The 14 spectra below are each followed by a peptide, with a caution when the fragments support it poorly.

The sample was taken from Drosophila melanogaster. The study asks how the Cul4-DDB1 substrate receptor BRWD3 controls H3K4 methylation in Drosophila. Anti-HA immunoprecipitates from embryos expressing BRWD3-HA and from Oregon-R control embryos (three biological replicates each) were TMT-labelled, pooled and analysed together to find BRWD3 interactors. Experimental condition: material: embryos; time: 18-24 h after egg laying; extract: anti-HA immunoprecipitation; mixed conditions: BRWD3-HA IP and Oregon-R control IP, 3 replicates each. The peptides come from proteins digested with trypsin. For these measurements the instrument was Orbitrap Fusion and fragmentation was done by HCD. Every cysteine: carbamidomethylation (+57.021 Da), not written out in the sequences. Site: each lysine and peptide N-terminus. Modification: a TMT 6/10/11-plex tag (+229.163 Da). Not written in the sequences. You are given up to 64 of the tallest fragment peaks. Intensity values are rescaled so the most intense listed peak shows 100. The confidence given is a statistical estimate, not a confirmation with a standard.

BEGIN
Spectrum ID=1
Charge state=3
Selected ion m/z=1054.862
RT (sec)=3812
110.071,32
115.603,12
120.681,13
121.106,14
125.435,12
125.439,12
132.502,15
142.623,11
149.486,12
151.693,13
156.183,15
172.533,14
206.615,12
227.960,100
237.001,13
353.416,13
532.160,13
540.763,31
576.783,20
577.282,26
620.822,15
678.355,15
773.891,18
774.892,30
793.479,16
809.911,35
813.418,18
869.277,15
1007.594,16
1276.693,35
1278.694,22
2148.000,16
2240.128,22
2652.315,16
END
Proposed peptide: unknown
Observed mass: 3161.564 Da

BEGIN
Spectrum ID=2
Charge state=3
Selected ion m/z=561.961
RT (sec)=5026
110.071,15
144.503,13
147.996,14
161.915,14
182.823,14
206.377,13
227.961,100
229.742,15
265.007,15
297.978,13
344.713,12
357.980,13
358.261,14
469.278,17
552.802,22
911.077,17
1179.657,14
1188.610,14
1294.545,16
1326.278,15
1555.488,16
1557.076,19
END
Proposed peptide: not identified
Observed mass: 1682.861 Da

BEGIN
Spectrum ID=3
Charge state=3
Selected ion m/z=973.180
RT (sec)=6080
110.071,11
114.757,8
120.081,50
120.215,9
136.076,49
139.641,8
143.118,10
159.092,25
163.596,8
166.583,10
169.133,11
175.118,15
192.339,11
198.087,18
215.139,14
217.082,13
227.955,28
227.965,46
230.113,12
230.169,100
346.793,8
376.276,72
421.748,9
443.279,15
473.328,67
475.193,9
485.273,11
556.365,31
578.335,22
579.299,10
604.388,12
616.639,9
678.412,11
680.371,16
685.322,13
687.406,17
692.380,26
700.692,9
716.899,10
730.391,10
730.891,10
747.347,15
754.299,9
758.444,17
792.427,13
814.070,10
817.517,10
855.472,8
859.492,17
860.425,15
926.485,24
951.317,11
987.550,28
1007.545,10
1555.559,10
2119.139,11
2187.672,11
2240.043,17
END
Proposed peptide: VNIMATQFQSLLNSYGEDVSDK, 80% / none of these, 20%
Observed mass: 2916.518 Da
Peak assignments: 120.081 [imm F], 136.076 [imm Y], 230.169 [whole tag], 376.276 [y1], 443.279 [b2], 556.365 [b3], 578.335 [y3], 687.406 [b4], 758.444 [b5], 792.427 [y5], 859.492 [b6], 987.550 [b7]

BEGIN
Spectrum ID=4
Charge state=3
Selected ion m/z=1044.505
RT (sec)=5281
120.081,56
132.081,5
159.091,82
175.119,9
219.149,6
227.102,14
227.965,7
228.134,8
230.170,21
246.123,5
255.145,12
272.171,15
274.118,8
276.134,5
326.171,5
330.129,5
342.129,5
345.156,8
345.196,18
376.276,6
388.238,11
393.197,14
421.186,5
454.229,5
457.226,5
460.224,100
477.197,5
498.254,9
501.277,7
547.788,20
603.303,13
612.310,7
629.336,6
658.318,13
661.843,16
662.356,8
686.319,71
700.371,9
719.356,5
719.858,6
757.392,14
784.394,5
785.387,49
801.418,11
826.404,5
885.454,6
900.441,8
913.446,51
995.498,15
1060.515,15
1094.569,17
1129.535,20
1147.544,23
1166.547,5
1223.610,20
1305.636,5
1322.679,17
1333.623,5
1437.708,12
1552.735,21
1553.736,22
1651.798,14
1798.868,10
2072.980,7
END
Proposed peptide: unassigned
Observed mass: 3130.493 Da

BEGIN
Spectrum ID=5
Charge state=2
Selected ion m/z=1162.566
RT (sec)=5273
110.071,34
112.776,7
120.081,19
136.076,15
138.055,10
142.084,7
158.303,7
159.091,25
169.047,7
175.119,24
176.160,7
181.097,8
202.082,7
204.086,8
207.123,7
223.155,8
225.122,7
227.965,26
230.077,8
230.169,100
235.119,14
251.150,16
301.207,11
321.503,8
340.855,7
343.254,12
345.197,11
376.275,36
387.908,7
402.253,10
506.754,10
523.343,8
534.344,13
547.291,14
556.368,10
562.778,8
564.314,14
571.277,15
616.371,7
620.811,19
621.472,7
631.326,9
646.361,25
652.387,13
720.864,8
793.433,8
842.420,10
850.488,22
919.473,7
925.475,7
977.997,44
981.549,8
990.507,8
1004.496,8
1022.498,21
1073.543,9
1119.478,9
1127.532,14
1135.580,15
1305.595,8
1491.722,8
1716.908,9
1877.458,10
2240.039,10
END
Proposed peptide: none found
Observed mass: 2323.117 Da

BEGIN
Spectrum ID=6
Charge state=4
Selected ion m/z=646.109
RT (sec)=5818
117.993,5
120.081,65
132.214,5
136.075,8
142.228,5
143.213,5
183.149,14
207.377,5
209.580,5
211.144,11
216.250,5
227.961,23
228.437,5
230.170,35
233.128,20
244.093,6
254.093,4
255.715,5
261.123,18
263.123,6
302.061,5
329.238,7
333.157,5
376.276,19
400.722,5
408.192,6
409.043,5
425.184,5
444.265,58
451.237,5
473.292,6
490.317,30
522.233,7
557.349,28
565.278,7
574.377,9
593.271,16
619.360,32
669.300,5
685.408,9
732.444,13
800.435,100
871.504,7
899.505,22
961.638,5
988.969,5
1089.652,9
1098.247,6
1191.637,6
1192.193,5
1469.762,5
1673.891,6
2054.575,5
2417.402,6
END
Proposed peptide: unidentified
Observed mass: 2580.407 Da

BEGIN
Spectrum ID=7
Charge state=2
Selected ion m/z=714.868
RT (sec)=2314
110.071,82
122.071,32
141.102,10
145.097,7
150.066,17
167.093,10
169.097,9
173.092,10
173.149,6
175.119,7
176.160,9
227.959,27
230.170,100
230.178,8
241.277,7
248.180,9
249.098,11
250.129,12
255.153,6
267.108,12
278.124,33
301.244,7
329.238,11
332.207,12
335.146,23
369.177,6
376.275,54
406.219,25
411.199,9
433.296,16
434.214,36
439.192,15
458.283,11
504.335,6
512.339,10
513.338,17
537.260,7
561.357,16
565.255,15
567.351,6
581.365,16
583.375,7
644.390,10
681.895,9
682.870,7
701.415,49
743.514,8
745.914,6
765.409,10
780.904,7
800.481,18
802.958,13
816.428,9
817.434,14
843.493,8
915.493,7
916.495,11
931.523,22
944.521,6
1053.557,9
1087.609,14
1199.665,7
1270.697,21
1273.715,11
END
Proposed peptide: no reliable match
Observed mass: 1427.721 Da

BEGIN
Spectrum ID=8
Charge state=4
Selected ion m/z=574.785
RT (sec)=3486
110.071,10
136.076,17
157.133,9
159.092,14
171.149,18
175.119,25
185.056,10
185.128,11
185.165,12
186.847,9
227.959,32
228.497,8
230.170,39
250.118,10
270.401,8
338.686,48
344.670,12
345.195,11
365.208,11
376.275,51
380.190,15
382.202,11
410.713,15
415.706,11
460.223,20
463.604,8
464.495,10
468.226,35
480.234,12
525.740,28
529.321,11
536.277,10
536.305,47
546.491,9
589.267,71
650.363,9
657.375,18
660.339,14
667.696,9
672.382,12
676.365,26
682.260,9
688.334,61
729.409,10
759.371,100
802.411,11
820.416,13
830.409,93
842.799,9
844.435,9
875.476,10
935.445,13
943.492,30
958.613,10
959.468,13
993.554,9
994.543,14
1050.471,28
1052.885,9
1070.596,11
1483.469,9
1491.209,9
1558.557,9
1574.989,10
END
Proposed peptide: LDDGEAEAEEDSPPRPAIR, 45% / none of these, 55%
Observed mass: 2295.111 Da
Peak assignments: 175.119 [y1], 230.170 [whole tag], 660.339 [y12-H2O 2+], 759.371 [b5], 802.411 [a6], 830.409 [b6], 959.468 [b7]

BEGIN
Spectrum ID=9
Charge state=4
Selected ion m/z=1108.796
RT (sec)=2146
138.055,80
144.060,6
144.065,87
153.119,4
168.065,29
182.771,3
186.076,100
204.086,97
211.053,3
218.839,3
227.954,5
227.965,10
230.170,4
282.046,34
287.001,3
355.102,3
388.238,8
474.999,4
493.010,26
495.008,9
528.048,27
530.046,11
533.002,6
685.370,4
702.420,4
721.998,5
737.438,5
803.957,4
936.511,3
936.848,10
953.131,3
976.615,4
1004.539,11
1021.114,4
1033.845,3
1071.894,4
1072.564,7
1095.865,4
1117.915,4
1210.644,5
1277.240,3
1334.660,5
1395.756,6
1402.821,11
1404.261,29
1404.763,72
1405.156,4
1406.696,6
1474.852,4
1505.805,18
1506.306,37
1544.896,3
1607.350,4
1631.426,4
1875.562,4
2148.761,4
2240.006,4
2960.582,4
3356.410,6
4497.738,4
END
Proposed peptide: no peptide assigned
Observed mass: 4431.155 Da

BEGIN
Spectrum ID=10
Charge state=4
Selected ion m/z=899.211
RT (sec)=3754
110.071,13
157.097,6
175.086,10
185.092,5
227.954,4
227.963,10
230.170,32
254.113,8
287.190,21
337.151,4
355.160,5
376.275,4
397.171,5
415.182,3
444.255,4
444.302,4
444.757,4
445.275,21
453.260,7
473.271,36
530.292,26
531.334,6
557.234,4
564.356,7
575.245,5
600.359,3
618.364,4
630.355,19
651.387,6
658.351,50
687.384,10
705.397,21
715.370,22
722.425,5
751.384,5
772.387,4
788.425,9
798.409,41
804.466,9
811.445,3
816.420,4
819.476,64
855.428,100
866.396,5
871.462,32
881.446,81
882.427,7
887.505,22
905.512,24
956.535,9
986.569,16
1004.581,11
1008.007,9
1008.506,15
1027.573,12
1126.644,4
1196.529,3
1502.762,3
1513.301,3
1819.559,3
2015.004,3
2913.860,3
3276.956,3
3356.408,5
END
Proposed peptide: no reliable match
Observed mass: 3592.815 Da

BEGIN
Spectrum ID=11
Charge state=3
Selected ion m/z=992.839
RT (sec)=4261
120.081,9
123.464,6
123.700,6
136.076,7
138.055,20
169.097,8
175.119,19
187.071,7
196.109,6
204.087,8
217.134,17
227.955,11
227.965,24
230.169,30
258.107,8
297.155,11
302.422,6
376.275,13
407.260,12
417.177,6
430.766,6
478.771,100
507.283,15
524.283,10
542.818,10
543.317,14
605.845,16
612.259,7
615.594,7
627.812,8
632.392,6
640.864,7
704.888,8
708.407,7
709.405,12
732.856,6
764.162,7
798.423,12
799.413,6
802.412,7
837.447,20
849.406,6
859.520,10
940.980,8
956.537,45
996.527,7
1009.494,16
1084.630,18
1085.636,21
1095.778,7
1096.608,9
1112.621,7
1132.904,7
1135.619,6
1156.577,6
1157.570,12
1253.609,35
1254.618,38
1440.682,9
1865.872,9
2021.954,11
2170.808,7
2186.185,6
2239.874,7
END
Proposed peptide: not identified
Observed mass: 2975.495 Da

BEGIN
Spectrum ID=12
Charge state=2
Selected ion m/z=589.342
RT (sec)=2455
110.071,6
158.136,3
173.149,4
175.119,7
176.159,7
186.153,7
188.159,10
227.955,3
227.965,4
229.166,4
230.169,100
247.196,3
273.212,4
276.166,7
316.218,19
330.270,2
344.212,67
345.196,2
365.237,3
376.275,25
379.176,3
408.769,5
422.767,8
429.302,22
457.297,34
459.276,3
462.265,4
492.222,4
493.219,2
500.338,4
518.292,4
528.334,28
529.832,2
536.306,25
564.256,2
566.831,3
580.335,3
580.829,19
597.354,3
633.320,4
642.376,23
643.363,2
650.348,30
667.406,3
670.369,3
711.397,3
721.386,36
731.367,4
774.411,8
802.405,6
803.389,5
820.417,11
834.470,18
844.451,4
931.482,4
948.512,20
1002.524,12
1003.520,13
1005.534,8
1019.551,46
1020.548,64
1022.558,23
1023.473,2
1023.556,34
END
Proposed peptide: unassigned
Observed mass: 1176.669 Da

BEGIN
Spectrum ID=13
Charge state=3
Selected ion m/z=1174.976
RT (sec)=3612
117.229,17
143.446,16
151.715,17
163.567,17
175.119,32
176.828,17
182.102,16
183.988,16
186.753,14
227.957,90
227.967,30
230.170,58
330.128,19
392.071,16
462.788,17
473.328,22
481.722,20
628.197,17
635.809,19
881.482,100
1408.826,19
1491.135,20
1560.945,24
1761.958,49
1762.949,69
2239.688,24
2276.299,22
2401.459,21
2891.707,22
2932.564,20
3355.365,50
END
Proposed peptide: no confident match
Observed mass: 3521.906 Da

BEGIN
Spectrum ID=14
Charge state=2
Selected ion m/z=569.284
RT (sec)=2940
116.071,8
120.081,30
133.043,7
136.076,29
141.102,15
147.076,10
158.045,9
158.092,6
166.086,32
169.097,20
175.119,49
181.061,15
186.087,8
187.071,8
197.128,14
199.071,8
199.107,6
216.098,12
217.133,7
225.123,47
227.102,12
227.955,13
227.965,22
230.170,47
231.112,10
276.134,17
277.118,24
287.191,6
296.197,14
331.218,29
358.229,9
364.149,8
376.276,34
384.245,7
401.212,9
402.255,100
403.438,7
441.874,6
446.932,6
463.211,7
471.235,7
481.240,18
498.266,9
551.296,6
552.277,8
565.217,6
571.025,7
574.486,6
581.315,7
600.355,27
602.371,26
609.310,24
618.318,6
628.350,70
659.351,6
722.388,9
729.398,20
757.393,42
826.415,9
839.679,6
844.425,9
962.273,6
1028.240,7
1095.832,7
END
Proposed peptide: TAPEESQF, 90%
From protein: Lethal(2) giant larvae protein (l(2)gl, P08111)
Position in protein: 1154-1161
Observed mass: 1136.553 Da
Stretches of unproven order: P3-E4
Peak assignments: 120.081 [imm F], 166.086 [y1], 230.170 [whole tag], 276.134 [y2-H2O], 277.118 [y2-NH3], 331.218 [b1], 364.149 [y3-NH3], 384.245 [b2-H2O], 402.255 [b2], 600.355 [a4], 628.350 [b4], 729.398 [a5], 757.393 [b5], 826.415 [b6-H2O], 844.425 [b6]